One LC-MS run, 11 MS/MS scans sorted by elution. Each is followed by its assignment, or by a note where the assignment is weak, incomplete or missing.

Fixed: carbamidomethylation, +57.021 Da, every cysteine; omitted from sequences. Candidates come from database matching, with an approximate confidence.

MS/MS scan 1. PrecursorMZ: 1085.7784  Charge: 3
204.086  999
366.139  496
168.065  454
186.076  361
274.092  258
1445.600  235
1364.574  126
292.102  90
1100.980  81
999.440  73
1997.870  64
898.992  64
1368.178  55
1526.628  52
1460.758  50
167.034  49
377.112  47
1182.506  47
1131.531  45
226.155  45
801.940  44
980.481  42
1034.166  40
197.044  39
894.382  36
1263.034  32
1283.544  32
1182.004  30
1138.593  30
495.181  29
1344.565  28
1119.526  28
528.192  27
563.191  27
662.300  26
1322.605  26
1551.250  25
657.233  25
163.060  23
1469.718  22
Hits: {"TCDWLPKPNMSASCK plus an N-glycan near 1461 Da; its composition is open": "90%"}
What each peak is: 894.382 = y8, 1119.526 = y10, 377.112 = b3, 563.191 = b4, 980.481 = b8-H2O, 168.065 = oxonium HexNAc-2H2O, 186.076 = oxonium HexNAc-H2O, 204.086 = oxonium HexNAc, 366.139 = oxonium HexHexNAc, 528.192 = oxonium Hex2HexNAc, 999.440 = Y1++, 1100.980 = Y2++, 1182.004 = Y3++, 1263.034 = Y4++, 1997.870 = Y1, 226.155 = int. PK, 1182.506 = Y3++ M+1

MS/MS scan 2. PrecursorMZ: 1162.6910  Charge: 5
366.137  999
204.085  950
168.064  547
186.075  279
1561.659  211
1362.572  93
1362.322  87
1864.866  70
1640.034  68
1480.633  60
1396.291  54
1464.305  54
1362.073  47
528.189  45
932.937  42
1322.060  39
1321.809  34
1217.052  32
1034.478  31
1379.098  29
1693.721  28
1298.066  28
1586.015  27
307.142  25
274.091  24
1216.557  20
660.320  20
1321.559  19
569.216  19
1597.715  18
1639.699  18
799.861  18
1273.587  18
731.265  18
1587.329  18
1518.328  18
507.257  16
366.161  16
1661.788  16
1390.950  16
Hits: no confident match

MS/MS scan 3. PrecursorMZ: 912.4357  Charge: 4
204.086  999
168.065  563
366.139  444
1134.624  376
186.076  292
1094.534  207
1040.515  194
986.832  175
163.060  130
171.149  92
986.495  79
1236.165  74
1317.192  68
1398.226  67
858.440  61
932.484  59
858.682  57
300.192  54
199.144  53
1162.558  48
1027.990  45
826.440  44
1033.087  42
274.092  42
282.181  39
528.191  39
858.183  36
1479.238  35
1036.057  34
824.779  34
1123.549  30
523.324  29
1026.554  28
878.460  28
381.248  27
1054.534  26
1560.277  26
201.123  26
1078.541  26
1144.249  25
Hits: {"VVTVAALGTNISIHKDEIGK carrying about 1582 Da of N-glycan of unsettled composition": "90%"}
What each peak is: 826.440 = y7, 1026.554 = y9, 199.144 = b2, 300.192 = b3, 282.181 = b3-H2O, 381.248 = b4-H2O, 523.324 = b6-H2O, 171.149 = a2, 168.065 = oxonium HexNAc-2H2O, 186.076 = oxonium HexNAc-H2O, 204.086 = oxonium HexNAc, 366.139 = oxonium HexHexNAc, 528.191 = oxonium Hex2HexNAc, 878.460 = Y3+++, 932.484 = Y4+++, 986.495 = Y5+++, 1033.087 = Y0++, 1134.624 = Y1++, 1236.165 = Y2++, 1317.192 = Y3++, 1398.226 = Y4++, 1479.238 = Y5++, 201.123 = int. VT, 986.832 = Y5+++ M+1

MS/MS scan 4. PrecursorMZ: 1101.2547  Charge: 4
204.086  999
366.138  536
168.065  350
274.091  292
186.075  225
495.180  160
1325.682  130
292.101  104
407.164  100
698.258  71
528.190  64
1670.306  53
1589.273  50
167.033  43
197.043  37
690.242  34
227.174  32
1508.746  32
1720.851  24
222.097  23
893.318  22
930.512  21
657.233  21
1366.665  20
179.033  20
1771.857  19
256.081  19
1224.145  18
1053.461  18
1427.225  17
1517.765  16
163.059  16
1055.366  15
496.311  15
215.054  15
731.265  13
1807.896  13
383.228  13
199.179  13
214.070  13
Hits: unassigned

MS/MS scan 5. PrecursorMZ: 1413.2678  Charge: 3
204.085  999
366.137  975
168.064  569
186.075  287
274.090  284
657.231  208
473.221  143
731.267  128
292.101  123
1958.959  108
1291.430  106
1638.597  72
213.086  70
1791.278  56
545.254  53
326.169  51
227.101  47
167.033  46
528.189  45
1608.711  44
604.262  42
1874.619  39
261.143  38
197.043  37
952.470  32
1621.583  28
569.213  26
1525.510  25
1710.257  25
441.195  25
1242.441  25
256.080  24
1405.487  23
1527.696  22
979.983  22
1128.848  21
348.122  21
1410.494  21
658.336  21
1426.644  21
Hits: no confident match

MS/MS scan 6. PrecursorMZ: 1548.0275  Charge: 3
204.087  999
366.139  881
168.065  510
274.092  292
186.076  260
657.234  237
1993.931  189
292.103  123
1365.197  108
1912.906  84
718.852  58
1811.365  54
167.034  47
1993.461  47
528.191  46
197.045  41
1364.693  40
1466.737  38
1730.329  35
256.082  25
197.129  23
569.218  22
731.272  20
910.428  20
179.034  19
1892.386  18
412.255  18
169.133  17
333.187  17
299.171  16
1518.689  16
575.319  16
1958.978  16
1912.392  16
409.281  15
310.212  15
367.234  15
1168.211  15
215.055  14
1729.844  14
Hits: no confident match

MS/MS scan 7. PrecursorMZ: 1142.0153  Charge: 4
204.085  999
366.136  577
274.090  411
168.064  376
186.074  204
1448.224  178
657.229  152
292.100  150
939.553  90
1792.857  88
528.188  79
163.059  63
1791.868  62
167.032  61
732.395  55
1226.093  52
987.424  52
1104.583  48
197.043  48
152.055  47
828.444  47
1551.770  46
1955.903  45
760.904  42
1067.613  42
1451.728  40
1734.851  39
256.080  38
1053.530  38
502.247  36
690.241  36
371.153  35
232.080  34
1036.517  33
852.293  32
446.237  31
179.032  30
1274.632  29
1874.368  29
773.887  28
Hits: unidentified

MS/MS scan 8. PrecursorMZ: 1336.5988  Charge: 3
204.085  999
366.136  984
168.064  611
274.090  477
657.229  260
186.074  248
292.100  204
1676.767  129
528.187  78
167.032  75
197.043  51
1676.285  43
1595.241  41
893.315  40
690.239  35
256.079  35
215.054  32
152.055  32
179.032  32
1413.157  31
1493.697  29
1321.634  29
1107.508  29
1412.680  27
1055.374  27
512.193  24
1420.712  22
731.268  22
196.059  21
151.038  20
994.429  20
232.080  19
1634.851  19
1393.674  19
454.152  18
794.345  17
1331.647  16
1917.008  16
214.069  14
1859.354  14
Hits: {"FVNVTIVTILAETTSDNEK plus an N-glycan near 1914 Da; its composition is open": "90%"}
What each peak is: 794.345 = y7, 994.429 = y9, 1107.508 = y10, 1321.634 = y12, 1420.712 = y13, 1634.851 = y15, 168.064 = oxonium HexNAc-2H2O, 186.074 = oxonium HexNAc-H2O, 204.085 = oxonium HexNAc, 274.090 = oxonium NeuAc-H2O, 292.100 = oxonium NeuAc, 366.136 = oxonium HexHexNAc, 528.187 = oxonium Hex2HexNAc, 657.229 = oxonium HexHexNAcNeuAc, 1331.647 = Y3++, 1412.680 = Y4++, 1493.697 = Y5++

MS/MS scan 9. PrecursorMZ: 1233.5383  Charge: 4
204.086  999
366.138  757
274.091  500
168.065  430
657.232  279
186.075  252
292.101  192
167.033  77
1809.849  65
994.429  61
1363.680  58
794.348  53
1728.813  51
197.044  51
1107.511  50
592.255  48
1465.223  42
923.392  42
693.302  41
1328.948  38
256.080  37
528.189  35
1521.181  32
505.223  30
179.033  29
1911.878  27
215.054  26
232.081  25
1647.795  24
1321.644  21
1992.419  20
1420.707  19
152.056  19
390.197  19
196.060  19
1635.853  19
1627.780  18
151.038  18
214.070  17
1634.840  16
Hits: {"ADDKFVN(+2407.85)VTIVTILAETTSDNEK": "90%"}
PTMs: an N-glycan of composition HexNAc5Hex5NeuAc2 on N7
Monoisotopic mass: 4930.1270 Da
Explained intensity: 87%
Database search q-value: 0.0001
What each peak is: 390.197 = y3, 505.223 = y4, 592.255 = y5, 693.302 = y6, 794.348 = y7, 923.392 = y8, 994.429 = y9, 1107.511 = y10, 1321.644 = y12, 1420.707 = y13, 1634.840 = y15, 168.065 = oxonium HexNAc-2H2O, 186.075 = oxonium HexNAc-H2O, 204.086 = oxonium HexNAc, 274.091 = oxonium NeuAc-H2O, 292.101 = oxonium NeuAc, 366.138 = oxonium HexHexNAc, 528.189 = oxonium Hex2HexNAc, 657.232 = oxonium HexHexNAcNeuAc, 1363.680 = Y1++, 1465.223 = Y2++, 1635.853 = y15 M+1

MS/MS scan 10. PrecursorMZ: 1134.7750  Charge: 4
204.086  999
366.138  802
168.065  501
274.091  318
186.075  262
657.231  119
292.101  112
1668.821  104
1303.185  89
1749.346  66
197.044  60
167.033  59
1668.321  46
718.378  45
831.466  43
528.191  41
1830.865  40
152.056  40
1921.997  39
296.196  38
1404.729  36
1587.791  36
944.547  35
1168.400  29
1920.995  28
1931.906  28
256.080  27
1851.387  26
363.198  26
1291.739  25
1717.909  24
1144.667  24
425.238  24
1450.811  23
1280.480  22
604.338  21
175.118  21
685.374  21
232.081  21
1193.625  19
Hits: {"LSLLEEPGNGTFTVILNQLTSR carrying about 2134 Da of N-glycan of unsettled composition": "90%"}
What each peak is: 175.118 = y1, 363.198 = y3, 604.338 = y5, 718.378 = y6, 831.466 = y7, 944.547 = y8, 1144.667 = y10, 1291.739 = y11, 1717.909 = y16, 685.374 = b6, 296.196 = b3-H2O, 168.065 = oxonium HexNAc-2H2O, 186.075 = oxonium HexNAc-H2O, 204.086 = oxonium HexNAc, 366.138 = oxonium HexHexNAc, 528.191 = oxonium Hex2HexNAc, 1303.185 = Y1++, 1404.729 = Y2++

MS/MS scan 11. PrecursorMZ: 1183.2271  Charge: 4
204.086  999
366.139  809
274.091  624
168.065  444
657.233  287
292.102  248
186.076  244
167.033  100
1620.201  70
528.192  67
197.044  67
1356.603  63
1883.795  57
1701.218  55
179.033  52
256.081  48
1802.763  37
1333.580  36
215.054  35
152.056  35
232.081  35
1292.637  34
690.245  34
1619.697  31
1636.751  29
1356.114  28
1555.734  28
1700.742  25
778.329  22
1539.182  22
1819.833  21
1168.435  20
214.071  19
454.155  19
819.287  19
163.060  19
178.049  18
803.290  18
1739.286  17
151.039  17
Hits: unidentified

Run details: The peptides come from proteins digested with trypsin. Fragment ions were generated by HCD.